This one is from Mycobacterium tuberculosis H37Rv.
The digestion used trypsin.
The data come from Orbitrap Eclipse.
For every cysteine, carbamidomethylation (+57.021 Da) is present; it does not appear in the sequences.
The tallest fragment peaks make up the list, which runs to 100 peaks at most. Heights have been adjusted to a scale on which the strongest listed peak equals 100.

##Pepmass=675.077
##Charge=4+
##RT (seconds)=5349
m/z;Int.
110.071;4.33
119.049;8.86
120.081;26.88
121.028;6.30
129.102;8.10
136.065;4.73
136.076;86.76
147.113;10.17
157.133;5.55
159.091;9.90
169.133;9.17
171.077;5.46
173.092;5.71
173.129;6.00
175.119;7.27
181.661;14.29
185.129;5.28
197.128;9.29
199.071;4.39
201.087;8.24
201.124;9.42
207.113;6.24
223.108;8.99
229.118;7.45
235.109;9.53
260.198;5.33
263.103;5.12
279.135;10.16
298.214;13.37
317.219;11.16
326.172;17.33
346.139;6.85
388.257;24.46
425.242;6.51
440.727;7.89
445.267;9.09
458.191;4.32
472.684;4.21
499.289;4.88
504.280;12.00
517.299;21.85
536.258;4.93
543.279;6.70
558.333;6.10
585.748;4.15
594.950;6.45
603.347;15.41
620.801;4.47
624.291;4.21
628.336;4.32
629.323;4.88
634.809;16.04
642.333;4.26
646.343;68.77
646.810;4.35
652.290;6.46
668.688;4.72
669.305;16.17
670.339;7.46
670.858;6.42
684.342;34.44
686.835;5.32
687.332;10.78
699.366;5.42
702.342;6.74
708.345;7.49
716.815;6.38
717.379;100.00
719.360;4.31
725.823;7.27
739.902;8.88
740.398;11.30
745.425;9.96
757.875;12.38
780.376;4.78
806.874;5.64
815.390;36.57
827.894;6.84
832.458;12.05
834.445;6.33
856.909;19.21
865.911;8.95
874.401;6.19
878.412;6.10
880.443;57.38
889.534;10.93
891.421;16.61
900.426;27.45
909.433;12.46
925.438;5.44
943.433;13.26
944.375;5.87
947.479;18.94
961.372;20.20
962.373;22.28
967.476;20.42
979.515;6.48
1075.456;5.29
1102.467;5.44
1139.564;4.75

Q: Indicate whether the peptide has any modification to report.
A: No, none to report.

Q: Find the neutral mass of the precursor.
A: 2696.279 Da, i.e. (m/z − 1.00728) × 4.

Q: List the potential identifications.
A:
#1 WAEQHKYPVEVFDTSYAEEAGIK - high

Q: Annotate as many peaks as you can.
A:
147.113,y1
260.198,y2
317.219,y3
388.257,y4
517.299,y5
646.343,y6
717.379,y7
880.443,y8
440.727,y8^2
967.476,y9
652.290,b5
780.376,b6
1139.564,b9
634.809,b10^2
684.342,b11^2
757.875,b12^2
815.390,b13^2
865.911,b14^2
909.433,b15^2
129.102,y1-18
499.289,y5-18
628.336,y6-18
699.366,y7-18
925.438,b7-18
806.874,b13-17^2
856.909,b14-18^2
900.426,b15-18^2
624.291,a5
169.133,PV-28 internal
173.092,AE-28 internal
197.128,PV internal
201.087,AE internal
201.124,VE-28 internal
207.113,YA-28 internal
229.118,VE internal
235.109,YA internal
263.103,FD internal
326.172,PVE internal
425.242,PVEV internal
687.332,PVEVFD internal
110.071,immonium H
120.081,immonium F
136.076,immonium Y
159.091,immonium W

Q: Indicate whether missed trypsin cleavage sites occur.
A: Uncut after K6; total 1.

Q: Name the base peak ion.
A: The signal at m/z 717.379 is annotated y7: the last 7 residues (AEEAGIK), charge 1+.